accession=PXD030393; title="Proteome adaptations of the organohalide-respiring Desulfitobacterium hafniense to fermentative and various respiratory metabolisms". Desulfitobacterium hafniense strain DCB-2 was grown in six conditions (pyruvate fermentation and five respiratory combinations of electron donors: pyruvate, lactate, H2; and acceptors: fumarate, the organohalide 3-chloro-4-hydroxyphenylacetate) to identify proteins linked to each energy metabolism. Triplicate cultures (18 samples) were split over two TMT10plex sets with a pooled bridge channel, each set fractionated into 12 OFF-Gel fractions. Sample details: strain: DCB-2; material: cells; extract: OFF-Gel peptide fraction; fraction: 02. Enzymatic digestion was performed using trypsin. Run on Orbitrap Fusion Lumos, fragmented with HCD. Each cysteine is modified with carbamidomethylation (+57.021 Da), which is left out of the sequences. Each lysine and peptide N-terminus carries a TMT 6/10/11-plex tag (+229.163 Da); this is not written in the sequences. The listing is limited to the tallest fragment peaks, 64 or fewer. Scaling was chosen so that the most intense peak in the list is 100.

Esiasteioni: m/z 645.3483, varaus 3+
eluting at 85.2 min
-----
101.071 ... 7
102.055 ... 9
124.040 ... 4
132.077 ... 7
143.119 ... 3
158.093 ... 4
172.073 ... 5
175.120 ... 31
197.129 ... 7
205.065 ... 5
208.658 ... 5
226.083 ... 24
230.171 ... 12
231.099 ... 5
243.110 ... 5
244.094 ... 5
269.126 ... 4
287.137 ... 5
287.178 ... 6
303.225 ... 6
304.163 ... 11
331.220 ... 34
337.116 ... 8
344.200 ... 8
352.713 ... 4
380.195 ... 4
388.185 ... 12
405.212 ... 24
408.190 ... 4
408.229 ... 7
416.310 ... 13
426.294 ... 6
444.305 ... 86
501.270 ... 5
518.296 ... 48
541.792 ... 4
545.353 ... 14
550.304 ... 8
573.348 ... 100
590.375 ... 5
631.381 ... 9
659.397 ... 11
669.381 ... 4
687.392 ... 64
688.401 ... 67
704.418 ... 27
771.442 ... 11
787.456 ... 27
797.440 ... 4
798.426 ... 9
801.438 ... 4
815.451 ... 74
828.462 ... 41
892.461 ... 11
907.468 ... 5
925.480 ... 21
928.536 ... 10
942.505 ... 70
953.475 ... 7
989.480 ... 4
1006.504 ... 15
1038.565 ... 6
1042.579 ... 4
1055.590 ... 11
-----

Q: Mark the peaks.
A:
175.12  y1
304.16  y2
405.21  y3
518.30  y4
631.38  y5
688.40  y6
892.46  y8
1006.50  y9
331.22  b1
444.31  b2
573.35  b3
687.39  b4
815.45  b5
928.54  b6
1042.58  b7
158.09  y1-NH3
287.14  y2-NH3
388.19  y3-NH3
501.27  y4-NH3
771.44  y7-CH4SO
828.46  y8-CH4SO
942.51  y9-CH4SO
989.48  y9-NH3
1055.59  y10-CH4SO
426.29  b2-H2O
669.38  b4-H2O
797.44  b5-H2O
798.43  b5-NH3
303.23  a1
416.31  a2
545.35  a3
659.40  a4
787.46  a5
172.07  int NG
205.07  int GM(ox)
226.08  int EN-H2O
231.10  int TE
243.11  int NQ
244.09  int EN
101.07  Imm-Q
102.06  Imm-E
230.17  tag ion

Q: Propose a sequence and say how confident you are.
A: TIENQLNGM(ox)GILTER 99%

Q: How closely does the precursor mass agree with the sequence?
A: The calculated m/z is 645.3453, so the error is +4.6 ppm.